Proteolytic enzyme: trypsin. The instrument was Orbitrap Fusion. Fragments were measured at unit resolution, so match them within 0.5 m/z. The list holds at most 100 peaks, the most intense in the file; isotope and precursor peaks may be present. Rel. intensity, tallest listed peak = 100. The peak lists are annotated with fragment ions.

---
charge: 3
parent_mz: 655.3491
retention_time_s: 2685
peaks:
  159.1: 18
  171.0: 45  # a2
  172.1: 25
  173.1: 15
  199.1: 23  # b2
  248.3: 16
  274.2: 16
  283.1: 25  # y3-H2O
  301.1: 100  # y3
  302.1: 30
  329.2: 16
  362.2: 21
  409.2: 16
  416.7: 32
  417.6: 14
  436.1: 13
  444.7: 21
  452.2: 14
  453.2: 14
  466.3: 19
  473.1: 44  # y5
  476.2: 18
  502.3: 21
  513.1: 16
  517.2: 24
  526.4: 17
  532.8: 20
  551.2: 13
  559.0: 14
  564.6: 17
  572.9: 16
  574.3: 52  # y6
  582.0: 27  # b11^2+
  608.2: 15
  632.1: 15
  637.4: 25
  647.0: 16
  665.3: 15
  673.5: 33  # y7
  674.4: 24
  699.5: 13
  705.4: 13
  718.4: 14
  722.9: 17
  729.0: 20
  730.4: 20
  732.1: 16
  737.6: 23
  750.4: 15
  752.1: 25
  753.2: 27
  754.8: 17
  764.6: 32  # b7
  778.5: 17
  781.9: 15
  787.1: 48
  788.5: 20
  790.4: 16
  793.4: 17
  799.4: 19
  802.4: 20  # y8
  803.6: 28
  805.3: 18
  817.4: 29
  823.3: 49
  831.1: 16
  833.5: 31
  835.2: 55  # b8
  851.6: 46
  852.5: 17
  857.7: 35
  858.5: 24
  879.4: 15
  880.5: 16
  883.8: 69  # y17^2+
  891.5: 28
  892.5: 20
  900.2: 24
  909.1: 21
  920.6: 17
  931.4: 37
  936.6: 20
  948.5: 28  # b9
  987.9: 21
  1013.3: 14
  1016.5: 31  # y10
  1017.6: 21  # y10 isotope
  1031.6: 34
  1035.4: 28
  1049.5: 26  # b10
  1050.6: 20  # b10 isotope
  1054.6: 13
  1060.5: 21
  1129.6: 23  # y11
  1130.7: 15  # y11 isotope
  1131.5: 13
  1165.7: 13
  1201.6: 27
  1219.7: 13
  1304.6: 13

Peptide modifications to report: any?
No modification to report.

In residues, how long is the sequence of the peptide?
19 residues.

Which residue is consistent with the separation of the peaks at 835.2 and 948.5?
The spacing comes out at 113.3. That corresponds to leucine or isoleucine (L/I), residue mass 113.1.

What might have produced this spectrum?
VVDIAEHALTIEVTGDPGK, 99%